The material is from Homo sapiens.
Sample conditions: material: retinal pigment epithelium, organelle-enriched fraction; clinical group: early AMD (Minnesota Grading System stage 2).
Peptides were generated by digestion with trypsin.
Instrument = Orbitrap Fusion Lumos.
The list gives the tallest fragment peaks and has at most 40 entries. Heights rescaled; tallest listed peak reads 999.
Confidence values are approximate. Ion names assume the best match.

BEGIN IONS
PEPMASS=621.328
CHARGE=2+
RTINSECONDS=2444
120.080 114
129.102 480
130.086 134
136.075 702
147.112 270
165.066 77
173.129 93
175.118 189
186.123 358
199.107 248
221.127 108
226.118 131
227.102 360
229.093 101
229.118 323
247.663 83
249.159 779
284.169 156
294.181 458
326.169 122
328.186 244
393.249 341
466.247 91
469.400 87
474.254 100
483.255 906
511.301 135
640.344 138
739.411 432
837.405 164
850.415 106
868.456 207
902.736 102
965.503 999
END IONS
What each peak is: 147.112 y1 +K, 284.169 y2 +H, 511.301 y4 +LN, 640.344 y5 +E, 739.411 y6 +V, 868.456 y7 +E, 965.503 y8 +P, 483.255 y8 2+, 129.102 y1-H2O, 130.086 y1-NH3, 474.254 y8-H2O 2+, 249.159 a2, 199.107 internal PE-CO, 227.102 internal PE, 229.118 internal EV, 326.169 internal PEV, 136.075 imm. Y
Peptide: YIPEVELNHK, firm
Mods: none
Formula: C57H88N14O17
Theoretical neutral mass: 1240.6452 Da
Source protein: E3 ubiquitin/ISG15 ligase TRIM25 (TRIM25, Q14258)
Protein positions: 323-332
Protein's organism: Homo sapiens
Observed mass: 1240.641 Da